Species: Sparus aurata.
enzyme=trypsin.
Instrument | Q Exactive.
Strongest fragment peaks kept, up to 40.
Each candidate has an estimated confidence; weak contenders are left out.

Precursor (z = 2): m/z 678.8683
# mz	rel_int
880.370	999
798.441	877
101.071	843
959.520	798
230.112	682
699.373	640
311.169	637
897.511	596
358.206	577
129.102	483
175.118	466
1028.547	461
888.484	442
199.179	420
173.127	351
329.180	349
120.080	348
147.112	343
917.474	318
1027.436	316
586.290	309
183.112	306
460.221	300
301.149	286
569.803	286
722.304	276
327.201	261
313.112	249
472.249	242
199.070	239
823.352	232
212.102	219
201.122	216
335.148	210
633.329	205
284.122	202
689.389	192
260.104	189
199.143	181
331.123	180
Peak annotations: 147.112 y1 | 358.206 y3 | 472.249 y4 | 586.290 y5 | 699.373 y6 | 798.441 y7 | 897.511 y8 | 1028.547 y9 | 201.122 b2 | 329.180 b3 | 460.221 b4 | 129.102 y1-H2O | 183.112 b2-H2O | 311.169 b3-H2O | 173.127 a2 | 327.201 internal VLN | 101.071 Q immonium
Match: VTQMVVLNNPNK
Estimated probability: 99%
Modified residues: none
Precursor mass error: -0.8 ppm
Cleavages seen: 9 of 11
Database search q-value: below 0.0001
Source protein: AP-1 complex subunit gamma (AP1G2, A0A671XF13)
Measured neutral mass: 1355.722 Da
Stretches of unproven order: V1-T2, P10-N11